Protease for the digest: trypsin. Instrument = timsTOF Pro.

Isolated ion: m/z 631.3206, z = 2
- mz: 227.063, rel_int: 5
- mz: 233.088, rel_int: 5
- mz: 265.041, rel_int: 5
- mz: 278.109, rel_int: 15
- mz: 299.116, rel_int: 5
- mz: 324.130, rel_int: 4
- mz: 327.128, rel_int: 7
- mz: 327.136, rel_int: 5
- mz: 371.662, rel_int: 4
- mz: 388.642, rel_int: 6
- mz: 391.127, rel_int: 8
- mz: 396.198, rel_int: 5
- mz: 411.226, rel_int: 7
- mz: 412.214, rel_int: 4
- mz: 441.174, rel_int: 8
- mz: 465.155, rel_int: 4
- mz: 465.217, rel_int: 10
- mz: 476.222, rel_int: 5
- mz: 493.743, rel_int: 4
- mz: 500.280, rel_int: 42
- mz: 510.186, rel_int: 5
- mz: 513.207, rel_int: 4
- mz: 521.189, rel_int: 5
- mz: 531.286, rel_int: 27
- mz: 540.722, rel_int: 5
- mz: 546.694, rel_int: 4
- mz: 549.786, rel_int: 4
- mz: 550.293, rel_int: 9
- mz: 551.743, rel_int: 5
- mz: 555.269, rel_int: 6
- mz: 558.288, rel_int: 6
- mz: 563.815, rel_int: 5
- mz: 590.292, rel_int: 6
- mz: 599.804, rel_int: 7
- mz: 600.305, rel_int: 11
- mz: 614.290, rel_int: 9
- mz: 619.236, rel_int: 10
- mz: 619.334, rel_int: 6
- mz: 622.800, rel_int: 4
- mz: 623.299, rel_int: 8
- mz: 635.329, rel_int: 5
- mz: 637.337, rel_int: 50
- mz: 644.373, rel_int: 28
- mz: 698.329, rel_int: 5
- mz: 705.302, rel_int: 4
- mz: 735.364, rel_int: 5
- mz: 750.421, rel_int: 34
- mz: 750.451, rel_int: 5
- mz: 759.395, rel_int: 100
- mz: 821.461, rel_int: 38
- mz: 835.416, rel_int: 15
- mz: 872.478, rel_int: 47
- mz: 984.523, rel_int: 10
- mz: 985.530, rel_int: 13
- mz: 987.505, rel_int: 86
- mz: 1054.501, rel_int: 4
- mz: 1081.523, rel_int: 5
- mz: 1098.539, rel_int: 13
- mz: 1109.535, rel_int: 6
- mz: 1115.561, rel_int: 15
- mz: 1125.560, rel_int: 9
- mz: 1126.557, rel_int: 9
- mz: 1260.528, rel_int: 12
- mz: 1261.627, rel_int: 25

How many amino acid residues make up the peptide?
Residue count: 10.

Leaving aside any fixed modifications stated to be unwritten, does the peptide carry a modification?
The answer is no.

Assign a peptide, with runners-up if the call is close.
YNYAIHPLDR [99%]

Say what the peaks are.
y5 637.337 | y4 500.280 | y7 821.461 | y6 750.421 | parent 1261.627 | b2 278.109 | y8 984.523 | b3 441.174 | y5-H2O 619.334 | y9-NH3 1081.523 | parent-NH3++ 622.800 | y9++ 549.786
Probably co-isolated: M(ox)QDIDLSATPR, charge 2, m/z 631.80; its peaks: b3 391.127 | y5 531.286 | b5 619.236 | y6 644.373 | y7 759.395 | y8 872.478 | y9 987.505 | y10 1115.561